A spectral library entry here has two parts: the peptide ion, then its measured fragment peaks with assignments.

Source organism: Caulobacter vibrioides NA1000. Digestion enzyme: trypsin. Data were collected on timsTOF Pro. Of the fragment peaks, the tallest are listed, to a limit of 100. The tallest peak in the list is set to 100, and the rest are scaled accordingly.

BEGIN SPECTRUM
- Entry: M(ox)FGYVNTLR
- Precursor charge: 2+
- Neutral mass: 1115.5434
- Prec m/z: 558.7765
203.116 5
231.110 8 (b2-CH4SO)
231.117 3
250.108 3
267.105 4
267.115 20 (a2)
269.118 3
288.131 7 (b3-CH4SO)
300.155 3
328.135 3
330.138 5
336.114 4
350.146 4
351.153 9
352.131 12 (b3)
357.087 6
365.645 3
372.227 4 (y3-NH3)
374.696 6 (y6-NH3 2+)
381.244 3
389.249 8 (y3)
403.220 5
405.152 3
407.135 7
410.169 3
427.263 4
428.711 4
443.222 3
451.195 3 (b4-CH4SO)
454.174 6
454.251 3
463.328 3
467.269 3
469.236 3
470.338 3
481.741 9
487.198 14 (a4)
487.232 3
489.275 4
495.276 3
499.234 3
503.277 6
503.294 23 (y4)
506.297 3
515.194 10 (b4)
516.283 3
517.237 3
518.328 4
518.783 3
522.269 3
530.250 3
541.216 2
542.262 6
549.867 4
551.275 5
586.330 4
602.302 4
602.358 68 (y5)
602.388 3
603.380 6
604.235 3
605.022 3
612.347 4
618.310 3
646.336 3
659.340 4
692.303 4
702.355 3
722.396 4
734.371 3
743.431 4
748.331 3
748.412 5
759.340 4
760.370 4
765.425 49 (y6)
770.292 3
788.376 3
803.435 6
805.430 3
805.456 4
806.425 6
814.461 3
822.445 100 (y7)
822.473 9
832.459 3
877.450 3
917.457 4
930.516 4
934.471 3
965.511 4
969.510 10 (y8)
969.527 9
970.568 6
979.501 97
1018.558 3
1035.529 14
1052.556 50
1098.528 17
1116.548 23 (parent)
END SPECTRUM
Confidence in the match: 0.99

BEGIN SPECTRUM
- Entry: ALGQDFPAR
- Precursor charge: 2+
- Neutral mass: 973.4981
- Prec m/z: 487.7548
259.171 3
283.184 2
296.119 3
301.110 3
325.196 3 (y3-H2O)
332.198 2
343.207 4 (y3)
346.131 4
346.797 3
359.458 3
359.665 4
365.824 4
380.151 3
395.714 10
406.783 3
407.160 2
417.180 2
424.186 3
434.719 4
438.090 1
438.723 3
439.174 3
444.223 3
444.263 2
449.263 3
452.239 4 (y8 2+)
458.724 4
460.221 2
467.245 3
470.733 2
478.263 5
478.322 4
489.773 4
490.278 22 (y4)
500.261 2
549.295 3
553.240 3
556.279 2
583.257 2
588.339 3
591.304 1
602.306 2
605.304 27 (y5)
605.361 2
606.326 3
606.511 2
632.311 2 (b6)
636.347 1
669.294 1
694.383 2
698.315 2
715.336 2
719.399 2
720.410 5
733.363 4 (y6)
734.366 6
738.367 2
750.390 2
755.343 2
766.456 3
772.372 3 (y7-H2O)
773.350 28 (y7-NH3)
782.469 1
785.413 2
789.835 2
790.383 100 (y7)
790.420 4
790.441 3
791.126 3
801.368 3
810.403 3
858.440 1
864.464 1
869.401 2
914.452 1
END SPECTRUM
Confidence in the match: 0.99